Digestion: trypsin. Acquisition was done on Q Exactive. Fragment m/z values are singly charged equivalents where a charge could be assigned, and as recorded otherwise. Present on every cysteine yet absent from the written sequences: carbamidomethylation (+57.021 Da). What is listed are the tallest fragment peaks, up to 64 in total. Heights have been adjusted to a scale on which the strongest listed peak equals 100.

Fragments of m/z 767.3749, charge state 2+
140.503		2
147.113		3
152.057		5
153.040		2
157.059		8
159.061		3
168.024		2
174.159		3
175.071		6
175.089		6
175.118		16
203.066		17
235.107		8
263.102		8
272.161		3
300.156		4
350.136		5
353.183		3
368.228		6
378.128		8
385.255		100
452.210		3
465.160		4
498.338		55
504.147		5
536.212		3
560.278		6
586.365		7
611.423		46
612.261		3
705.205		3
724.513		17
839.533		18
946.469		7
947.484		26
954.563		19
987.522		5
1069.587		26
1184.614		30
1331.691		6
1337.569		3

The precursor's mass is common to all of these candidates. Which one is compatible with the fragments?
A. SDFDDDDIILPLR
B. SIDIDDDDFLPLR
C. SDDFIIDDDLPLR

The peptide is SDFDDDDIILPLR (A). Matched ions (b and y): 13 for A, 3 for B and 7 for C.

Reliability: 99%
Identified fragments:
175.071 a2
175.118 y1
203.066 b2
235.107 internal-DF-CO
263.102 internal-DF
350.136 b3
368.228 y3-NH3
378.128 internal-DFD
385.255 y3
465.160 b4
498.338 y4
611.423 y5
724.513 y6
839.533 y7
954.563 y8
1069.587 y9
1184.614 y10
1331.691 y11